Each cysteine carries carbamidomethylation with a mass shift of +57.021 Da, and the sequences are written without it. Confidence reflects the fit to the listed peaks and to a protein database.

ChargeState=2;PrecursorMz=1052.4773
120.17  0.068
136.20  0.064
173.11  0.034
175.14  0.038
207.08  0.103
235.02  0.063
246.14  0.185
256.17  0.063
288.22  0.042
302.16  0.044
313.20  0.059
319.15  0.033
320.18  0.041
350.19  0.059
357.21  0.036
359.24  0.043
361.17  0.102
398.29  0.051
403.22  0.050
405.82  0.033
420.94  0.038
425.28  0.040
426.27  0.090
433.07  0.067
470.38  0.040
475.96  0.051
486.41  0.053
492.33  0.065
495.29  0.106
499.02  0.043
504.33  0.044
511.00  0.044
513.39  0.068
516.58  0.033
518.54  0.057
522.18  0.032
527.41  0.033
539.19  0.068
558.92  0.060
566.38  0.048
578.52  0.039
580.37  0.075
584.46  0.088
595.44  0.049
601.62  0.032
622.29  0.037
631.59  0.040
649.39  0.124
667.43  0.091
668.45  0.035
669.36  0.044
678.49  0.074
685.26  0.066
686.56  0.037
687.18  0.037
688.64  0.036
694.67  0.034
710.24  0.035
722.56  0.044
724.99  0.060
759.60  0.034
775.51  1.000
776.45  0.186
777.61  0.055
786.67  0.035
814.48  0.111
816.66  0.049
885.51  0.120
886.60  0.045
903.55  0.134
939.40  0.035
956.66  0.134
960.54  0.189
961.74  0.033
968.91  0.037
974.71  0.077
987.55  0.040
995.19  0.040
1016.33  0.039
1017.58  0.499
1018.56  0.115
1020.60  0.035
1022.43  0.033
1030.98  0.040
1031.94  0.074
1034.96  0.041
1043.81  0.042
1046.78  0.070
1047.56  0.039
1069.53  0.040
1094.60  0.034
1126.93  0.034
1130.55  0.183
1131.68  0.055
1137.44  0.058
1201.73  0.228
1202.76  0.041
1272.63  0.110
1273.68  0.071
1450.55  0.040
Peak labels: y2 = 246.14, y3 = 361.17, y4 = 492.33, y6 = 678.49, y7 = 775.51, y9 = 960.54, y10 = 1017.58, y11 = 1130.55, y13 = 1272.63, b3 = 398.29, b4 = 513.39, b5 = 584.46, b9 = 974.71, b4-H2O = 495.29, b5-H2O = 566.38, b6-H2O = 667.43, b7-H2O = 814.48, b9-H2O = 956.66, b8-H2O or y8-H2O = 885.51, y8 or b8 = 903.55, y12 or b12 = 1201.73, immonium F = 120.17, immonium Y = 136.20, y7 M+1 = 776.45, y9 M+1 = 961.74, y10 M+1 = 1018.56, y11 M+1 = 1131.68, y13 M+1 = 1273.68
Proposed peptide: SFYDATFAALGGQPGEMDAR
Match probability: 0.99
Theoretical neutral mass: 2102.9368 Da; Precursor mass error: +1.6 ppm; Cleavages seen: 12 of 19; Neutral mass: 2102.940 Da; Order taken from the database: S1-Y3, T6-F7, G12-Q13, G15-E16, A19-R20

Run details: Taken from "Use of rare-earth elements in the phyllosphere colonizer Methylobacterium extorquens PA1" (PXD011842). Sample organism: Methylorubrum extorquens PA1. Sample conditions: strain: PA1; material: bacterial cells. The proteins underwent trypsin digestion. These are HCD spectra acquired on Orbitrap Fusion. Expect fragment mass errors of up to 0.5 m/z.